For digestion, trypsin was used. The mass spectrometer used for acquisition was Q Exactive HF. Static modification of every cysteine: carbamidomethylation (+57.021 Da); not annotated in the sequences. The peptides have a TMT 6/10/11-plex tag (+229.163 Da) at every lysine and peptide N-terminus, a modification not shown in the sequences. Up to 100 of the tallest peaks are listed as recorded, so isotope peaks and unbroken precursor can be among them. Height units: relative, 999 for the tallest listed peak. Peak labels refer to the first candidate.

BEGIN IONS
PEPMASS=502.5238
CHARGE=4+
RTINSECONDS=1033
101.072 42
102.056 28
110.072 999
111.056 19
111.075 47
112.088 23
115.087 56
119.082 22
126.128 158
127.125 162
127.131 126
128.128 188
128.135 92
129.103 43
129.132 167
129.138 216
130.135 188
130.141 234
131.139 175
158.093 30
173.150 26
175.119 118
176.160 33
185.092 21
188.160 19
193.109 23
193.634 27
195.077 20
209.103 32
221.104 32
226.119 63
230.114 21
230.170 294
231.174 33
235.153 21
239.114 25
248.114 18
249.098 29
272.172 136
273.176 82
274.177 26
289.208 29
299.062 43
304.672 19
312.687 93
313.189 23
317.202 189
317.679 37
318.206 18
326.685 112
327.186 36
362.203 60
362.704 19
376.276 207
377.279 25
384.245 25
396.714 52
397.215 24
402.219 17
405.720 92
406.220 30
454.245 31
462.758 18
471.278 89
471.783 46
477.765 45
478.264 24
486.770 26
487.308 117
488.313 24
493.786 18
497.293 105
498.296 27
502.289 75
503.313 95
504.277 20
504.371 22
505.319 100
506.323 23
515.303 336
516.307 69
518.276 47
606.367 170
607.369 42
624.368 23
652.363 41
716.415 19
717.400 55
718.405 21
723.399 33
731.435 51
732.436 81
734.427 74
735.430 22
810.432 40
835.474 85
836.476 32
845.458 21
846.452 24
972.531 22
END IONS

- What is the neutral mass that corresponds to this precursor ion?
  2006.066 Da, i.e. (m/z − 1.00728) × 4.

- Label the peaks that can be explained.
  101.072: immonium Q
102.056: immonium E
110.072: immonium H
111.075: immonium H isotope
126.128: reporter ion
127.125: reporter ion
127.131: reporter ion
128.128: reporter ion
128.135: reporter ion
129.132: reporter ion
129.138: reporter ion
130.135: reporter ion
130.141: reporter ion
131.139: reporter ion
185.092: SP internal
209.103: HA internal
221.104: TH-H2O internal
226.119: PQ internal
230.114: TQ internal
230.170: tag ion
231.174: tag ion isotope
239.114: TH internal
289.208: a(1)
317.202: b(1)
317.679: b(4)-H2O^2
318.206: b(1) isotope
326.685: b(4)^2
327.186: b(4)^2 isotope
362.203: b(5)^2
362.704: b(5)^2 isotope
376.276: y(1)
377.279: y(1) isotope
396.714: b(6)-H2O^2
397.215: b(6)-H2O^2 isotope
405.720: b(6)^2
406.220: b(6)^2 isotope
454.245: b(7)^2
477.765: y(6)-H2O^2
478.264: y(6)-H2O^2 isotope
486.770: y(6)^2
487.308: a(3)
488.313: a(3) isotope
497.293: b(3)-H2O
498.296: b(3)-H2O isotope
505.319: y(2)
506.323: y(2) isotope
515.303: b(3)
516.307: b(3) isotope
518.276: b(8)^2
606.367: y(3)
607.369: y(3) isotope
624.368: a(4)
652.363: b(4)
716.415: y(4)-H2O
717.400: y(4)-NH3
718.405: y(4)-NH3 isotope
723.399: b(5)
734.427: y(4)
735.430: y(4) isotope
810.432: b(6)
835.474: y(5)
836.476: y(5) isotope
972.531: y(6)

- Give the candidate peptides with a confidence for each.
    SPTHASPQHTQTEK - 99%

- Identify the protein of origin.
  Bridge-like lipid transfer protein family member 3B (Bltp3b, A2RSJ4), residues 418 to 431.

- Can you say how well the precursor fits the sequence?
  Referenced to the computed m/z of 502.5220, the error is +3.7 ppm.

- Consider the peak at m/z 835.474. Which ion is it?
  The signal at m/z 835.474 corresponds to y(5), namely the last 5 residues (TQTEK), charge 1+.

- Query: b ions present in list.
  b1, b3, b4, b5, b6, b7 and b8.